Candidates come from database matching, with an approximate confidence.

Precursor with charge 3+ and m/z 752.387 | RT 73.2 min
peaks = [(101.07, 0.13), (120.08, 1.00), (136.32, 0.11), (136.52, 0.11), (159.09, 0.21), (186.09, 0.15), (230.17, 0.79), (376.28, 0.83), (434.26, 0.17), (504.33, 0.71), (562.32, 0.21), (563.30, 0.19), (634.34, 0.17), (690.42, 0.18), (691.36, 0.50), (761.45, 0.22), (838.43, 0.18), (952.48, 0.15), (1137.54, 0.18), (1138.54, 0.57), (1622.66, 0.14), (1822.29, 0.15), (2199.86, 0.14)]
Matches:
* (+229.16)-FGQ(+0.98)AGFNADVQEAWQK(+229.16)	probable, 95%
PTMs: a TMT 6/10/11-plex tag on the N-terminus, deamidation on Q3 and a TMT 6/10/11-plex tag on K16; Molecular formula: C97[13C]8H153N23[15N]2O30; Intensity explained: 86%; From protein: Hemoglobin subunit beta-1 (ba1, Q90486)
Ions assigned: 376.28 y1 | 504.33 y2 | 690.42 y3 | 761.45 y4 | 434.26 b2 | 563.30 b3 | 634.34 b4 | 691.36 b5 | 838.43 b6 | 952.48 b7 | 1138.54 b9 | 186.09 int. NA | 101.07 imm Q | 120.08 imm F | 159.09 imm W | 230.17 intact tag

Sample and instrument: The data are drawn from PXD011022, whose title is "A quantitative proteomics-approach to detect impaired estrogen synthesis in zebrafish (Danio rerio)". Species sampled: Danio rerio. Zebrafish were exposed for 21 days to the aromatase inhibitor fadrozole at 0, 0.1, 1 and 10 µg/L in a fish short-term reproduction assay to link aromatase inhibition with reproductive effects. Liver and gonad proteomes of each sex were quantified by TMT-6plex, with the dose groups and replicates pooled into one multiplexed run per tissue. Experimental condition: material: liver; time: 21 days exposure. Digestion: trypsin. The mass spectrometer was Q Exactive.